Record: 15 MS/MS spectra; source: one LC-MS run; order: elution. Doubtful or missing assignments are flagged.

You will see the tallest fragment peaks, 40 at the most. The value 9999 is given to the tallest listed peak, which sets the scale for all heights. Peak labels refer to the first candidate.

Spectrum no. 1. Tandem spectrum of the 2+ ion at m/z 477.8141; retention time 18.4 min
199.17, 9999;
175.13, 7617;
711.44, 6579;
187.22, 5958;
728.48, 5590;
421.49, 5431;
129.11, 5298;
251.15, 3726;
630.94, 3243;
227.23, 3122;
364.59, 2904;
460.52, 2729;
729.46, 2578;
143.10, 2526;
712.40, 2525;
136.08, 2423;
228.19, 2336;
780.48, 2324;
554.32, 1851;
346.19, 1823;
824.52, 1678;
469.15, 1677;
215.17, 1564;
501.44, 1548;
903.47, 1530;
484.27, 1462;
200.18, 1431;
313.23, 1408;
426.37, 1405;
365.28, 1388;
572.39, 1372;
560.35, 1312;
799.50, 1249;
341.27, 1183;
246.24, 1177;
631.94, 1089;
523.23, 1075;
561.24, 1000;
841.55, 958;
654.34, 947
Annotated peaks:
175.13	y(1)+
501.44	y(4)+
251.15	y(4)++
728.48	y(7)+
841.55	y(8)+
421.49	y(8)++
227.23	b(2)+
341.27	b(4)+
780.48	b(8)+
711.44	y(7)-NH3+
824.52	y(8)-NH3+
199.17	a(2)+
426.37	a(5)+
313.23	y(2)-H2O+ or a(4)+
712.40	y(7)-NH3+ M+1
729.46	y(7)+ M+1
Candidate: LLGGLAVRR (0.80)
Neutral mass: 953.614 Da

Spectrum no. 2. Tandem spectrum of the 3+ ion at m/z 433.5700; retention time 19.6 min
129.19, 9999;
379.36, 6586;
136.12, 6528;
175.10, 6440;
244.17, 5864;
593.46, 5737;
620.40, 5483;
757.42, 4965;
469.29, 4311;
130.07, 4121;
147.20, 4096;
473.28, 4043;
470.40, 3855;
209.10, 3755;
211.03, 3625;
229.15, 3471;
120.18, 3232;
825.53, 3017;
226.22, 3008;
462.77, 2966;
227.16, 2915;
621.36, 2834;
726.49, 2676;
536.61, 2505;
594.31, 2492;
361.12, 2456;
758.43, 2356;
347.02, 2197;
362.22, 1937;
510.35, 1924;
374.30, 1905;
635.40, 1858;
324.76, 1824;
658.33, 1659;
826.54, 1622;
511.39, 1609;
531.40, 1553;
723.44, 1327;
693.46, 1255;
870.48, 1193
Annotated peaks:
175.10	y(1)+
473.28	y(4)+
620.40	y(5)+
757.42	y(6)+
379.36	y(6)++
870.48	y(7)+
536.61	y(9)++
593.46	y(10)++
120.18	imm F
621.36	y(5)+ M+1
758.43	y(6)+ M+1
Candidate: LNNSLHFAQVR (0.95)
Mods: none
Calculated monoisotopic mass: 1297.6891 Da
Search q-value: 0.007
Neutral mass: 1297.688 Da
Residues the ladder does not order: N3-S4, A8-V10

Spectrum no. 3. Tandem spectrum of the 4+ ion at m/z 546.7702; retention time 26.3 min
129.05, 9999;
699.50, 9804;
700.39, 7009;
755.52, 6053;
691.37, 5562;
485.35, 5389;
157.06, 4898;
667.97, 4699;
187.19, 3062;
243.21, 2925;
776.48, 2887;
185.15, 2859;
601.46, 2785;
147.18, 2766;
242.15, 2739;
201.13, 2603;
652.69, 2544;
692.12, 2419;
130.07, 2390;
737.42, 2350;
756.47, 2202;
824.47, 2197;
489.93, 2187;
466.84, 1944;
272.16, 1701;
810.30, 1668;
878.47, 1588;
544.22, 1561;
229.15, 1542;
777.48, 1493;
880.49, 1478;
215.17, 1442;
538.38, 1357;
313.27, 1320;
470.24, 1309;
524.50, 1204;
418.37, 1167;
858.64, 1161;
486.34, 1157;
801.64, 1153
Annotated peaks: no ion series assigned
Candidate: not identified
Neutral mass: 2183.052 Da

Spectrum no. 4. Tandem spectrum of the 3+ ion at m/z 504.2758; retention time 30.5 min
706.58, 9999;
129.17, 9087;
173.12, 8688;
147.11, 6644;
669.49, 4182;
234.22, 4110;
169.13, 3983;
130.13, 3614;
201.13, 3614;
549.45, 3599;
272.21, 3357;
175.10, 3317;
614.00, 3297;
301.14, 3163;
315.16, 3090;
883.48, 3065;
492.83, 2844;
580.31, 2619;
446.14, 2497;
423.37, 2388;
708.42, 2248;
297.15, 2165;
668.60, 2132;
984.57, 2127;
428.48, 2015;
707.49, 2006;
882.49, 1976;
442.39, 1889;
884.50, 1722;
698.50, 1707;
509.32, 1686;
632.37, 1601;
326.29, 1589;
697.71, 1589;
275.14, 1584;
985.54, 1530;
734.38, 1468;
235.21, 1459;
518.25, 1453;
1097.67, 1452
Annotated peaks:
147.11	y(1)+
984.57	y(9)+
492.83	y(9)++
1097.67	y(10)+
549.45	y(10)++
315.16	b(3)+
882.49	b(8)+
129.17	y(1)-H2O+
169.13	b(2)-NH3+
297.15	b(3)-H2O+
509.32	b(5)-H2O+
985.54	y(9)+ M+1
Candidate: KGEVLPEEQGPSIK (0.75)
Neutral mass: 1509.806 Da

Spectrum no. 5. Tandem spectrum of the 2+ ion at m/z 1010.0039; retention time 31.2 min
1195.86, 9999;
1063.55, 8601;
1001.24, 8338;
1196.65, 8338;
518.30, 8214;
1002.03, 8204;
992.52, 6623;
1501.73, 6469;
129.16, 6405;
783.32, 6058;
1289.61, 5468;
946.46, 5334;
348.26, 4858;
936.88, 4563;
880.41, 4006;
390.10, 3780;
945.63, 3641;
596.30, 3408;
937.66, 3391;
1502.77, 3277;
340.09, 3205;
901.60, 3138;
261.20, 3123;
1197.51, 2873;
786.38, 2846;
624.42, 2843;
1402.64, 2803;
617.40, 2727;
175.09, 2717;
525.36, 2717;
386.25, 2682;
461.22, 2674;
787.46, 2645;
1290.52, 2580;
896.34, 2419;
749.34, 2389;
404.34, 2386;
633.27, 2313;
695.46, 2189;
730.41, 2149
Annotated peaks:
261.20	y(2)+
390.10	y(3)+
518.30	y(4)+
617.40	y(5)+
730.41	y(6)+
786.38	b(7)+
1063.55	b(10)+
1289.61	b(12)+
1402.64	b(13)+
1501.73	b(14)+
936.88	b(17)++
129.16	a(1)+
386.25	a(4)+
1001.24	precursor-H2O++
1290.52	b(12)+ M+1
1502.77	b(14)+ M+1
Candidate: RGEAGWEGGYPEIVKENK (0.90)
Mods: none
Calculated monoisotopic mass: 2017.9858 Da
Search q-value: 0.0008
Neutral mass: 2017.993 Da
Residues the ladder does not order: R1-E7, G8-Y10, P11-E12

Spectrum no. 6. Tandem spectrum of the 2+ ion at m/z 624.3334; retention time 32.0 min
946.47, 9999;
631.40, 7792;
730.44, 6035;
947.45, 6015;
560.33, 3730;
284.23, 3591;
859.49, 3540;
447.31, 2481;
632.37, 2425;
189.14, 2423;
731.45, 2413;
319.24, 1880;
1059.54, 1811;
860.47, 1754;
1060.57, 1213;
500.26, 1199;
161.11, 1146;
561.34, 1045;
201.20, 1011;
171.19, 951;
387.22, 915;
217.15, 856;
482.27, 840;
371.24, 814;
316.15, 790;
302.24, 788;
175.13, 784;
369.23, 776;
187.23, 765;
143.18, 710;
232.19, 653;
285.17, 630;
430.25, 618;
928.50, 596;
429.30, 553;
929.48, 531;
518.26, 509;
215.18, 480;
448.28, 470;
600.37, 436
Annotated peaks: no ion series assigned
Candidate: no confident match
Neutral mass: 1246.652 Da

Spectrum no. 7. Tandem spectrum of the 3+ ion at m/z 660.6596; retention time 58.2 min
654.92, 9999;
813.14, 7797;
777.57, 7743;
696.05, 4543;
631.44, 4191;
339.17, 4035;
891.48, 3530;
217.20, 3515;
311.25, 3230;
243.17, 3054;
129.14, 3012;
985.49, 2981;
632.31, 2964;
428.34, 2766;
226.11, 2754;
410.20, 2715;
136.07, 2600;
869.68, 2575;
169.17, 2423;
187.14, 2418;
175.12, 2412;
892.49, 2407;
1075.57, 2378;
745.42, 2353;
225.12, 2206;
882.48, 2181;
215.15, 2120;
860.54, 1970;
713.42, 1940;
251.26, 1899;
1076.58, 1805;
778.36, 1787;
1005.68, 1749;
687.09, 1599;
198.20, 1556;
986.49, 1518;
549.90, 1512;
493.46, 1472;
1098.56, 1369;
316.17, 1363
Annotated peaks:
175.12	y(1)+
632.31	y(5)+
745.42	y(6)+
882.48	y(7)+
985.49	y(8)+
493.46	y(8)++
631.44	y(10)++
696.05	y(11)++
777.57	y(12)++
813.14	y(13)++
869.68	y(14)++
243.17	b(2)+
860.54	y(14)-H2O++
225.12	b(2)-H2O+
226.11	b(2)-NH3+
339.17	b(3)-NH3+
410.20	b(4)-NH3+
215.15	a(2)+
549.90	y(9)++ or b(9)++
1098.56	y(9)+ or b(9)+
654.92	precursor-H2O+++
136.07	imm Y
986.49	y(8)+ M+1
Candidate: QNIAYEYLCHLEEAKR (0.90)
Neutral mass: 1978.957 Da

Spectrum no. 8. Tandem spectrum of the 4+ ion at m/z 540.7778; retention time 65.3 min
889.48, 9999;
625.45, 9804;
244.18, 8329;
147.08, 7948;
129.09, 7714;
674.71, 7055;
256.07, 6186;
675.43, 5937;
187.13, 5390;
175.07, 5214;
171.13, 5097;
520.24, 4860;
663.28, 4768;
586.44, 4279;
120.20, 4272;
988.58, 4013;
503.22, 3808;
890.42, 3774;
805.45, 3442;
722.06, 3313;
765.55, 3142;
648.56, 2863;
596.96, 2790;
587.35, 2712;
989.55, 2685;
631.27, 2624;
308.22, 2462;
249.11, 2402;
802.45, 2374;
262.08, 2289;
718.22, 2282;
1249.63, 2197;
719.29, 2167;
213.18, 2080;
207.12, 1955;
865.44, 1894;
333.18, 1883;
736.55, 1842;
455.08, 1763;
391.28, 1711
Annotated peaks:
147.08	y(1)+
244.18	y(2)+
391.28	y(3)+
889.48	y(8)+
988.58	y(9)+
648.56	y(12)++
722.06	y(13)++
765.55	y(14)++
503.22	b(5)+
631.27	b(6)+
718.22	b(7)+
865.44	b(8)+
736.55	b(14)++
129.09	y(1)-H2O+
120.20	imm F
890.42	y(8)+ M+1
989.55	y(9)+ M+1
Candidate: KGVCDQSFGIHVAELANFPK (0.90)
Neutral mass: 2159.082 Da

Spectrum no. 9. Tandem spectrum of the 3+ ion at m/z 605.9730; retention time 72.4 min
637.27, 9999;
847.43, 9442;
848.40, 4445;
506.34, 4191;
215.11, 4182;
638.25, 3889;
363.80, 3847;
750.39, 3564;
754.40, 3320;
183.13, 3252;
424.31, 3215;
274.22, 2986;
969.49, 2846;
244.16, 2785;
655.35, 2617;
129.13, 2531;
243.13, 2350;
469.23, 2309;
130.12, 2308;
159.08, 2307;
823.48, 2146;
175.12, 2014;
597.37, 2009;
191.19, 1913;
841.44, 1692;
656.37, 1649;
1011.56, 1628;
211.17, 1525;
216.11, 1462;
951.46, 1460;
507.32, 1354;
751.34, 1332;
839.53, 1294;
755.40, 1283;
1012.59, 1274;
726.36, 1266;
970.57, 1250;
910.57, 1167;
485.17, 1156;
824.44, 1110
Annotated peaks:
175.12	y(1)+
274.22	y(2)+
506.34	y(4)+
637.27	y(5)+
750.39	y(6)+
847.43	y(7)+
424.31	y(7)++
469.23	b(4)+
655.35	b(5)+
754.40	b(6)+
841.44	b(7)+
969.49	b(8)+
485.17	b(8)++
951.46	b(8)-H2O+
191.19	a(2)+
726.36	a(6)+
159.08	imm W
507.32	y(4)+ M+1
638.25	y(5)+ M+1
751.34	y(6)+ M+1
755.40	b(6)+ M+1
848.40	y(7)+ M+1
970.57	b(8)+ M+1
Candidate: AFIHWVSQPLMCEVR (0.90)
Neutral mass: 1814.897 Da

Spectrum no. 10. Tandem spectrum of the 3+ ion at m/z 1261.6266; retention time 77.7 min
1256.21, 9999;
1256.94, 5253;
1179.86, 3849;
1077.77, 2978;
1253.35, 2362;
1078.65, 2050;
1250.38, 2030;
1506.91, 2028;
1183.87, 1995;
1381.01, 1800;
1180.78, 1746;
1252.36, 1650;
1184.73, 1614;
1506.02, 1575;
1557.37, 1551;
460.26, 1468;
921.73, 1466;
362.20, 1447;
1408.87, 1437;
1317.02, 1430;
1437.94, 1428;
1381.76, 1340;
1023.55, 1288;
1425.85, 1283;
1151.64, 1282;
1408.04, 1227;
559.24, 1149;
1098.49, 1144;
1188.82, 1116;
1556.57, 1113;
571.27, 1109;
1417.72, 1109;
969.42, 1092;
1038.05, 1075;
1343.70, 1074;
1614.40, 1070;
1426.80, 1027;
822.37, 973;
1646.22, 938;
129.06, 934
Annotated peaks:
362.20	y(3)+
822.37	y(7)+
969.42	y(8)+
1098.49	y(9)+
1425.85	y(12)+
1077.77	y(18)++
1183.87	y(20)++
1252.36	y(21)++
1317.02	y(22)++
1381.01	y(23)++
1506.02	y(25)++
1556.57	y(26)++
1038.05	y(26)+++
460.26	b(4)+
559.24	b(5)+
1023.55	b(9)+
1151.64	b(10)+
1417.72	b(12)+
1179.86	b(20)++
1408.04	b(24)++
1646.22	b(28)++
129.06	y(1)-H2O+
1426.80	y(12)+ M+1
Candidate: MAQEVLTHLKEHPDAWTRVDTILEFSQNMNTK (0.90)
Mods: none
Calculated monoisotopic mass: 3781.8556 Da
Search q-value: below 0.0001
Neutral mass: 3781.858 Da
Residues the ladder does not order: M1-E4, H8-L9, P13-D14, A15-D20, T21-L23, S26-N28, N30-K32

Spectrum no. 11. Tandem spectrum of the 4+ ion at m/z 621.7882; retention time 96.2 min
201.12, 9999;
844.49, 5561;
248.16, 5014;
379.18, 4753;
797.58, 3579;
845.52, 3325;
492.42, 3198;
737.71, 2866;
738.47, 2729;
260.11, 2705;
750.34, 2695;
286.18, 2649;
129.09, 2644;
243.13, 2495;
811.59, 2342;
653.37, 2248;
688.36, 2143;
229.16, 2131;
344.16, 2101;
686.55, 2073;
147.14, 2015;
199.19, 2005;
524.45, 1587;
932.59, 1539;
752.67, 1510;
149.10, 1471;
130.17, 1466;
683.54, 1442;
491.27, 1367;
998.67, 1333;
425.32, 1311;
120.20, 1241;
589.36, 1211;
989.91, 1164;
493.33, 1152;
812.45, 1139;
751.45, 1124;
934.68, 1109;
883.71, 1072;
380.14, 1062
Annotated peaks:
147.14	y(1)+
248.16	y(2)+
379.18	y(3)+
750.34	y(6)+
683.54	y(11)++
229.16	b(2)+
344.16	b(3)+
491.27	b(4)+
686.55	b(11)++
737.71	b(12)++
811.59	b(13)++
932.59	b(15)++
129.09	y(1)-H2O+
844.49	b(7)-NH3+
201.12	a(2)+
492.42	y(4)+ or b(12)+++
120.20	imm F
380.14	y(3)+ M+1
751.45	y(6)+ M+1
845.52	b(7)-NH3+ M+1
Candidate: DIDFLKEEEHDCFLEEIMTK (0.90)
Neutral mass: 2483.124 Da

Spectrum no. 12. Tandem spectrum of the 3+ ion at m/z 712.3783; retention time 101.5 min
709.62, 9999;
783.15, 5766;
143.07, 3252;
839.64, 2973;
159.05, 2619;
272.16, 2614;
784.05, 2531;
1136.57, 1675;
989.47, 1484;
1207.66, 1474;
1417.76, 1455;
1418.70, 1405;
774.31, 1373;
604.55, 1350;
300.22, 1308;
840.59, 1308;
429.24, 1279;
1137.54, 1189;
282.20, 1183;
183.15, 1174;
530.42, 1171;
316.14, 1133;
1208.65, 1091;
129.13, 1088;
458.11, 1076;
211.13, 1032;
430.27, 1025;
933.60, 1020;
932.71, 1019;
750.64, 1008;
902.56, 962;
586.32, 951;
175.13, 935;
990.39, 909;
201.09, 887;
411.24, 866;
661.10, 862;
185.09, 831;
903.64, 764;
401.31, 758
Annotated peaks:
175.13	y(1)+
401.31	y(3)+
201.09	y(3)++
530.42	y(4)+
774.31	y(6)+
902.56	y(7)+
989.47	y(8)+
1136.57	y(9)+
1207.66	y(10)+
604.55	y(10)++
661.10	y(11)++
1417.76	y(12)+
709.62	y(12)++
783.15	y(13)++
839.64	y(14)++
932.71	y(15)++
143.07	b(2)+
272.16	b(3)+
458.11	b(4)+
159.05	imm W
990.39	y(8)+ M+1
1137.54	y(9)+ M+1
1208.65	y(10)+ M+1
1418.70	y(12)+ M+1
Candidate: AAEWLFPLAFSKEDELLR (0.99)
Mods: none
Calculated monoisotopic mass: 2134.1099 Da
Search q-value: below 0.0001
Neutral mass: 2134.113 Da
Residues the ladder does not order: E13-D14

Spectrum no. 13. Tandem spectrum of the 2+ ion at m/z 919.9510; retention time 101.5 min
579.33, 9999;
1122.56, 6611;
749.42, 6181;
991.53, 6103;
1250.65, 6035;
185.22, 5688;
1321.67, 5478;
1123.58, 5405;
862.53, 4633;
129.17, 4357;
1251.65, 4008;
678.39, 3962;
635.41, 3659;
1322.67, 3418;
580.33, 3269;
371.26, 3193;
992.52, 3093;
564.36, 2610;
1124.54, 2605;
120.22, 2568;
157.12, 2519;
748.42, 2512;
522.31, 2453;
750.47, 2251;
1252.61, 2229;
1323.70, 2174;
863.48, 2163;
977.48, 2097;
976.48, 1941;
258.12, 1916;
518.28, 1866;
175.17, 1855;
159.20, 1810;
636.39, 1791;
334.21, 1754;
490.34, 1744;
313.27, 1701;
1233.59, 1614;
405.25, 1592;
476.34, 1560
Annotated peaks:
175.17	y(1)+
522.31	y(4)+
579.33	y(5)+
678.39	y(6)+
749.42	y(7)+
862.53	y(8)+
991.53	y(9)+
1122.56	y(10)+
1250.65	y(11)+
1321.67	y(12)+
185.22	b(2)+
371.26	b(4)+
518.28	b(5)+
977.48	b(9)+
1233.59	y(11)-NH3+
490.34	a(5)+
157.12	y(1)-H2O+ or a(2)+
120.22	imm F
580.33	y(5)+ M+1
750.47	y(7)+ M+1
992.52	y(9)+ M+1
1123.58	y(10)+ M+1
1251.65	y(11)+ M+1
1322.67	y(12)+ M+1
Candidate: LAADFAQMELAVGPFCR (0.90)
Neutral mass: 1837.887 Da

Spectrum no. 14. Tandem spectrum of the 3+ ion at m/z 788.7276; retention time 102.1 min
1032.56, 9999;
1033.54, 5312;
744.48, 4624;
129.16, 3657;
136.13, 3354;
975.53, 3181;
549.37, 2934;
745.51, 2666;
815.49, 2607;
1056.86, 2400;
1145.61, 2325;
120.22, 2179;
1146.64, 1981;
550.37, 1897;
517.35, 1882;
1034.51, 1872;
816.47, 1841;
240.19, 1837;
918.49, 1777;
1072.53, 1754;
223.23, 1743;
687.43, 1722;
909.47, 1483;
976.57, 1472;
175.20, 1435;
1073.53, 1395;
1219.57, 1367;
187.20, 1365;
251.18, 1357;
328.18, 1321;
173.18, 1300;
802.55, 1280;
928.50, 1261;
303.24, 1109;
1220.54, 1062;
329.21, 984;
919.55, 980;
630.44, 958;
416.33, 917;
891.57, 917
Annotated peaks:
175.20	y(1)+
303.24	y(3)+
416.33	y(4)+
517.35	y(5)+
630.44	y(6)+
687.43	y(7)+
744.48	y(8)+
815.49	y(9)+
918.49	y(10)+
975.53	y(11)+
1032.56	y(12)+
1145.61	y(13)+
909.47	b(8)+
1072.53	b(9)+
1219.57	b(10)+
240.19	b(2)-H2O+
120.22	imm F
136.13	imm Y
745.51	y(8)+ M+1
919.55	y(10)+ M+1
976.57	y(11)+ M+1
1033.54	y(12)+ M+1
1073.53	b(9)+ M+1
1146.64	y(13)+ M+1
1220.54	b(10)+ M+1
Candidate: EKPDDPLNYFLGGCAGGLTLGAR (0.90)
Neutral mass: 2363.161 Da

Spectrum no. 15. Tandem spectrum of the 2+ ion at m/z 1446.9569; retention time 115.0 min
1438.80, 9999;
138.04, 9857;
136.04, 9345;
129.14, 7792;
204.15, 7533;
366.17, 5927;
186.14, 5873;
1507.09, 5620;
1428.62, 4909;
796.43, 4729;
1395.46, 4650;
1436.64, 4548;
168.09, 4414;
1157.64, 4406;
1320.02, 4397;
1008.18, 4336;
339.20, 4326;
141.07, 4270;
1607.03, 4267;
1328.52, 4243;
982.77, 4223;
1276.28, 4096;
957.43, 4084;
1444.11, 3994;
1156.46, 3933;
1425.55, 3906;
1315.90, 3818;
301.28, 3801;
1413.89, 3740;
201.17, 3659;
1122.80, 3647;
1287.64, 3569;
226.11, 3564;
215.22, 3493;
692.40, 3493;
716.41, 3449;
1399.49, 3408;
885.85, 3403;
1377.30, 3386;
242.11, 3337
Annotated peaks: no ion series assigned
Candidate: unidentified
Neutral mass: 2891.899 Da

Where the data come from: Species of origin: Homo sapiens. The study asks whether the two splice isoforms of CDC42, the ubiquitous (CDC42u) and the brain isoform (CDC42b), bind different partners. GFP-tagged constitutively active forms of each isoform, and a GFP-only control, were expressed in HEK cells and pulled down with GFP-Trap beads. Co-precipitated proteins were identified by LC-MS/MS with 4 replicates per condition. Recorded for this sample: strain: HEK; material: cell lysate; extract: GFP-Trap immunoprecipitation, on-bead trypsin/LysC digest; time: 2 days after transfection. Proteins were proteolysed with trypsin. Fragment spectra were generated by HCD and measured on Orbitrap Fusion. Fragment masses are of low resolution, good to about 0.5 m/z.